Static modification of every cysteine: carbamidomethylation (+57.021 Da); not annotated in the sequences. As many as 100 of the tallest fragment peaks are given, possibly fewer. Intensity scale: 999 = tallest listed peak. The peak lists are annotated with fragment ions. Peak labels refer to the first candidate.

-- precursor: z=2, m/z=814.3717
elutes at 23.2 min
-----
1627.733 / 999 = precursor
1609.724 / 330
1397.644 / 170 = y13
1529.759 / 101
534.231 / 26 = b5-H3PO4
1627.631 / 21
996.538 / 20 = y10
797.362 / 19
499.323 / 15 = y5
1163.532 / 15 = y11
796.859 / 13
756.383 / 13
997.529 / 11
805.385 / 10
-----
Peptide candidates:
- ETPHS(+79.97)PGVEDAPIAK (confidence 90%)
Modifications: phosphorylation on S5; Formula: C67H107N18O27P; Theoretical neutral mass: 1626.7291 Da; Share of listed intensity explained: 71%; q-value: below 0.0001; Species: Homo sapiens; Stretches of unproven order: E1-T2, P3-H4, P6-D10, A11-K15

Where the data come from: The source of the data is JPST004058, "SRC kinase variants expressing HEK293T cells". Material from Homo sapiens was analysed. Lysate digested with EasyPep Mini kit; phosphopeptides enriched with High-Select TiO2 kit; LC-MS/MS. Sample conditions: strain: HEK293T; material: cell lysate; extract: TiO2 phosphopeptide enrichment. Digest: trypsin.